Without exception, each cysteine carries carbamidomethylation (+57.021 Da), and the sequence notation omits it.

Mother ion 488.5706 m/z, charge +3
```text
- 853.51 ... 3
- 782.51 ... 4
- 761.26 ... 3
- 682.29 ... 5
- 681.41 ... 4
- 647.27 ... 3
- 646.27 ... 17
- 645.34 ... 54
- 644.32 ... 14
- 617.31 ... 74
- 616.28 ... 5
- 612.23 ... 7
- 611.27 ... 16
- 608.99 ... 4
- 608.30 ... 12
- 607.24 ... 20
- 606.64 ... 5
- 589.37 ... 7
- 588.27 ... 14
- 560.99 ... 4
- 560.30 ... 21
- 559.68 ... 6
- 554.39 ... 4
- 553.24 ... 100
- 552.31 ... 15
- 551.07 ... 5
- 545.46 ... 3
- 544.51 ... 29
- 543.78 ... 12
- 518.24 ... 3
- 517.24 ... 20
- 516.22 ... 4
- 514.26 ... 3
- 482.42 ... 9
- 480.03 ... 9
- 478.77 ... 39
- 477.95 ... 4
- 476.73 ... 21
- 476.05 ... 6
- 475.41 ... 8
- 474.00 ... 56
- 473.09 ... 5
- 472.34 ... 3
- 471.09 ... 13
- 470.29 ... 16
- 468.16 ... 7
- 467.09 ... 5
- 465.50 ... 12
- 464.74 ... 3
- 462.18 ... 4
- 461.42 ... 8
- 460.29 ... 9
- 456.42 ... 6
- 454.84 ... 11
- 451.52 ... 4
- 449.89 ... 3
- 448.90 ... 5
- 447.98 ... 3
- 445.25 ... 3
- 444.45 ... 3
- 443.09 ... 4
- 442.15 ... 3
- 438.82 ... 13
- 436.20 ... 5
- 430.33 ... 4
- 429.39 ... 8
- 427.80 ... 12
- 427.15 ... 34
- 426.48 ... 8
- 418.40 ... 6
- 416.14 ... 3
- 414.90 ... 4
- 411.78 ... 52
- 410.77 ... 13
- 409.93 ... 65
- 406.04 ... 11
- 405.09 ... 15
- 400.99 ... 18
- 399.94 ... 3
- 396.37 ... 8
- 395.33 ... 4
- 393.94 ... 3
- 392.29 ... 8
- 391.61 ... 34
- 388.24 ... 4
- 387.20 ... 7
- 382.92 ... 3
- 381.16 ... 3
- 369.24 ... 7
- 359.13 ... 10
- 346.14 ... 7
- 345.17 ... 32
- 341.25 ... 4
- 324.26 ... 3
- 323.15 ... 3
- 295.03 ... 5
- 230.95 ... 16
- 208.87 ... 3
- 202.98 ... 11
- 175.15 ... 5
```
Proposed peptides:
- SSSPGQHHSPLSSR: 99%
Modifications: none; Calculated monoisotopic mass: 1462.6913 Da; Mass error: -0.9 ppm; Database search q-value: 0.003; Precursor neutral mass: 1462.690 Da
Fragment assignments:
359.13,b4
392.29,y7(2+)
409.93,b8(2+)
553.24,y10(2+)
645.34,y12(2+) or b13(2+)
681.41,b7

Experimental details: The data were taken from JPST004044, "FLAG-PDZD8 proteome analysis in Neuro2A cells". Sample organism: Mus musculus. Recorded for this sample: strain: Neuro2A; material: cells; extract: FLAG immunoprecipitate. Digestion of the proteins employed trypsin. The data come from LTQ Orbitrap. MS2 resolution: low (0.5 m/z tolerance).